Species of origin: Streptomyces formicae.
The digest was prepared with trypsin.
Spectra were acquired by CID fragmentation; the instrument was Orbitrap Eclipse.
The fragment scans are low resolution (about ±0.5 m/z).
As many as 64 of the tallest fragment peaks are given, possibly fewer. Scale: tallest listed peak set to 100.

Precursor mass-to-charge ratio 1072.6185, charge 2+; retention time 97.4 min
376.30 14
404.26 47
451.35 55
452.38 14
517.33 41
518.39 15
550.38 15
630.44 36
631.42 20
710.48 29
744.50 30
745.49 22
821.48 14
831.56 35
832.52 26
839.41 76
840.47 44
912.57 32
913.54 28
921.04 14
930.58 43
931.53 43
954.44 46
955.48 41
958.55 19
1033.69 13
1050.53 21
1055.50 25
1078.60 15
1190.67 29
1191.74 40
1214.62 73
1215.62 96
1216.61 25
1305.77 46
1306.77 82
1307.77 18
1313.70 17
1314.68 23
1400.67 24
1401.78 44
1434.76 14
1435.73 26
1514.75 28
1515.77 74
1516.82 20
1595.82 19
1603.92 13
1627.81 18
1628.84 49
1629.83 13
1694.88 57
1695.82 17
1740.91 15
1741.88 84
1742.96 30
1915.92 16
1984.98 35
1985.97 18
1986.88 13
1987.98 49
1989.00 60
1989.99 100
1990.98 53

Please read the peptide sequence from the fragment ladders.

In neutral form, the 2+ precursor at m/z 1072.6185 has a mass of 2143.222 Da.

y fragments, read from the C-terminus, starting with one water and one proton (19.018):
y1 451.35: +432.33 = K(+304.21)
y2 550.38: +99.03 = V
y3 710.48: +160.10 = C(+57.02)
y4 839.41: +128.93 = E
y5 954.44: +115.03 = D
y7 1214.62: +260.18 = a gap that may be E + M, or F + L/I, or L/I + M(+15.99), or P + Y (this step gives no order)
y8 1313.70: +99.08 = V
y9 1400.67: +86.97 = S
y10 1514.75: +114.08 = N
y11 1627.81: +113.06 = L/I
y12 1740.91: +113.10 = L/I
Delta (MH+ - last y): 403.32 = V with the terminal +304.21

b series from the N-terminal end, starting value H+ (1.007):
b1 404.26: +403.25 = V with the terminal +304.21
b2 517.33: +113.07 = L/I
b3 630.44: +113.11 = L/I
b4 744.50: +114.06 = N
b5 831.56: +87.06 = S
b6 930.58: +99.02 = V
b8 1190.67: +260.09 = a gap that may be E + M, or F + L/I, or L/I + M(+15.99), or P + Y (this step gives no order)
b9 1305.77: +115.10 = D
b10 1434.76: +128.99 = E
Whole peptide (MH+, less water) minus the last b ion: 691.46 = residues left unassigned

Reading, N- to C-terminus: [TMTpro]-VLLNSV[260.09]DEC[Carbamidomethyl]VK[TMTpro] (unresolved stretches are given as masses). I and L are not distinguished.

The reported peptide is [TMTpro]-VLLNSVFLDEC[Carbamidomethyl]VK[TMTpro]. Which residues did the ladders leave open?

260.09 Da is FL, whose residues add up to 260.152.
Its calculated mass is 2143.221 Da, and the precursor gives 2143.222.

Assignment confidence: confident
What each peak is:
mz,ion
839.41,y4
1214.62,y7
451.35,y1
404.26,b1
954.44,y5
1305.77,b9
840.47,y4 M+1
930.58,b6
517.33,b2
630.44,b3
831.56,b5
912.57,b6-H2O
744.50,b4
710.48,y3
1190.67,b8
1514.75,y10
1400.67,y9
1050.53,y6-NH3
1627.81,y11
1313.70,y8
518.39,b2 M+1
1740.91,y12
550.38,y2
821.48,y4-H2O
1434.76,b10
376.30,a1
452.38,y1 M+1